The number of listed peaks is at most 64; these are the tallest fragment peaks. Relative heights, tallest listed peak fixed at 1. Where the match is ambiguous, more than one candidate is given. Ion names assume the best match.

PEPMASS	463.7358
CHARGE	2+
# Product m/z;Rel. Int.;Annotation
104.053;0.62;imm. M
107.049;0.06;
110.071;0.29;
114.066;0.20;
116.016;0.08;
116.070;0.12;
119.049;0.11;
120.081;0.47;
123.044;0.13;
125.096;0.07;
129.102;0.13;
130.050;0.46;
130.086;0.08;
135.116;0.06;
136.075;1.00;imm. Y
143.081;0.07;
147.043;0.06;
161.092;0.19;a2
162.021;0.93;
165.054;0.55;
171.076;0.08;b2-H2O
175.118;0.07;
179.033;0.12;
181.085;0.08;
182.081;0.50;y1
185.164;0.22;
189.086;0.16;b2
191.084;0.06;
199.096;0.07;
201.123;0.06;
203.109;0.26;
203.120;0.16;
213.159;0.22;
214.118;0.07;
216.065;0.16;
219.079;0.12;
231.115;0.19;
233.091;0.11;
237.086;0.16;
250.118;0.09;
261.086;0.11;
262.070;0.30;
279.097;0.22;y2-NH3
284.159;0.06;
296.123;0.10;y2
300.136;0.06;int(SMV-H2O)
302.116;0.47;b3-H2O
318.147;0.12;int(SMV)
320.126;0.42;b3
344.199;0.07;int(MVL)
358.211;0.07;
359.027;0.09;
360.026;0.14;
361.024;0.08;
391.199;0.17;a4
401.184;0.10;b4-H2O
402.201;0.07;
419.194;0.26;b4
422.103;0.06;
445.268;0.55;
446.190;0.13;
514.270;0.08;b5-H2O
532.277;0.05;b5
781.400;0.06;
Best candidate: TSMVLVNY [0.99]
Elemental formula: C41H67N9O13S; Theoretical neutral mass: 925.4579 Da; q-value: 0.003; Specificity: one end was not made by the enzyme; Stretches of unproven order: T1-S2

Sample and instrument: The sample under study is from Rattus norvegicus. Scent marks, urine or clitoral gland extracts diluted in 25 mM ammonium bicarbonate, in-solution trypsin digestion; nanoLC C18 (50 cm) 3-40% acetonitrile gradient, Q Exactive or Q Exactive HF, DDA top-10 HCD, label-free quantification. Sample conditions: method: nanoLC-MS/MS, data-dependent acquisition, label-free. Digest: trypsin.